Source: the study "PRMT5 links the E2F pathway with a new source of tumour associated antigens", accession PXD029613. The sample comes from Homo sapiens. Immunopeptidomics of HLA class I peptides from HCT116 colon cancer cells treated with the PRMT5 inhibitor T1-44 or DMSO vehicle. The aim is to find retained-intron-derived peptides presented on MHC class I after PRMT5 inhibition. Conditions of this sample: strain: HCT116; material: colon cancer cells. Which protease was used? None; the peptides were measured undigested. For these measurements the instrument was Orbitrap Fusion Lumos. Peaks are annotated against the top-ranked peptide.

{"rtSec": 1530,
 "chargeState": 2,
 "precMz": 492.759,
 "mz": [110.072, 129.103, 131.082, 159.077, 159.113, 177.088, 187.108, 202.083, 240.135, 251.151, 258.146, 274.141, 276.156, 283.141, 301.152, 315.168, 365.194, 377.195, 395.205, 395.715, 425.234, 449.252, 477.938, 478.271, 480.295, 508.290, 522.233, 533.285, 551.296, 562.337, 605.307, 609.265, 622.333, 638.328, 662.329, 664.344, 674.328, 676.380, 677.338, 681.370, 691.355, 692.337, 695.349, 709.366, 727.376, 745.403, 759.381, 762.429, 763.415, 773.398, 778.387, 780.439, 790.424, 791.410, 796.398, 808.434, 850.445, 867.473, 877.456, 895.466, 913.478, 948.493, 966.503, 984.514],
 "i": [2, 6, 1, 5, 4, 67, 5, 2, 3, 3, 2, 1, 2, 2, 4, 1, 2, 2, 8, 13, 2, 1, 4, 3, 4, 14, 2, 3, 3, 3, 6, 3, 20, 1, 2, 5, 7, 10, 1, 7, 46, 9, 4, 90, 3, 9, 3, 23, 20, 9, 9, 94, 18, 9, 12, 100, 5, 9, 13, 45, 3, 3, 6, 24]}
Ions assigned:
mz,ion
177.09,y2 +SA
276.16,y3 +V
727.38,y7
258.15,b2 +KE
395.21,b3 +H
508.29,b4 +I
622.33,b5 +N
709.37,b6 +S
808.43,b7 +V
895.47,b8 +S
159.08,y2-H2O
240.14,b2-H2O
377.20,b3-H2O
605.31,b5-NH3
691.36,b6-H2O
692.34,b6-NH3
790.42,b7-H2O
791.41,b7-NH3
395.72,b7-H2O²⁺
877.46,b8-H2O
480.30,a4
681.37,a6
780.44,a7
867.47,a8
984.51,precursor
159.11,int SV-CO
187.11,int SV
202.08,int NS
251.15,int HI
274.14,int SVS
283.14,int NSV-H2O
301.15,int NSV
315.17,int INS
365.19,int HIN
110.07,immonium H
Top hit: KEHINSVSA
Reliability: 0.99
Also possible: none in contention
Molecular formula: C41H69N13O15
Backbone bonds with an ion: 7 of 8
Species: Homo sapiens
Measured neutral mass: 983.503 Da
Order not shown by the fragments: K1-E2